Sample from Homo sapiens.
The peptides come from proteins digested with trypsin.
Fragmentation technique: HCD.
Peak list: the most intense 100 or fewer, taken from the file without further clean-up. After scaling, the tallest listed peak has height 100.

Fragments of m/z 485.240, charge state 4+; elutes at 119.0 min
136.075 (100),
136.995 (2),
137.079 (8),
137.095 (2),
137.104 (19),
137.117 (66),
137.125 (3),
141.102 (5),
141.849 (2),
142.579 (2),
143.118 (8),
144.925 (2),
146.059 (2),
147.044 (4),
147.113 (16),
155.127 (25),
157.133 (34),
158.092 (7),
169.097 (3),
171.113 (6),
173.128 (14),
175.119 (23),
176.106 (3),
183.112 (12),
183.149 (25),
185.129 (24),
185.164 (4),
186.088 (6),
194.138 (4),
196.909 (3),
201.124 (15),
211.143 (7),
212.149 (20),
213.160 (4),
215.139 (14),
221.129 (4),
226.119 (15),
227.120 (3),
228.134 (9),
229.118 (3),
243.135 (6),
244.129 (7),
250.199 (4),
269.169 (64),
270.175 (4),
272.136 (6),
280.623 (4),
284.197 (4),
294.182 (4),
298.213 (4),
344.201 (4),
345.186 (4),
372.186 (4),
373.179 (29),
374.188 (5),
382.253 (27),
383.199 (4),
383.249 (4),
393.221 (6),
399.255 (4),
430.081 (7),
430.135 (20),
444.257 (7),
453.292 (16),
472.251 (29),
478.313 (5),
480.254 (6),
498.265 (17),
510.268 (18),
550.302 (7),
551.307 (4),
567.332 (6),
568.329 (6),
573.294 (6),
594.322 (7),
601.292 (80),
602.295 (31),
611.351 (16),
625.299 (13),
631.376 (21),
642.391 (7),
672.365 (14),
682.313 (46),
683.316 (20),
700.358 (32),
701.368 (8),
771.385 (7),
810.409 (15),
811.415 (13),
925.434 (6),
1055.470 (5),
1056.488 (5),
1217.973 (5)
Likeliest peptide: RDTVEVALEDKGDSTFR - fairly confident
Mods: none
Formula: C81H132N24O31
Monoisotopic mass: 1936.9490 Da
Matched intensity: 35%
Precursor neutral mass: 1936.931 Da
Peak annotations:
mz,ion
175.119,y1
510.268,y4
625.299,y5
682.313,y6
810.409,y7
925.434,y8
272.136,b2
373.179,b3
472.251,b4
601.292,b5
700.358,b6
771.385,b7
158.092,y1-NH3
498.265,b9-H2O^2
345.186,a3
444.257,a4
573.294,a5
672.365,a6
284.197,int. VAL
602.295,b5 13C
683.316,y6 13C
811.415,y7 13C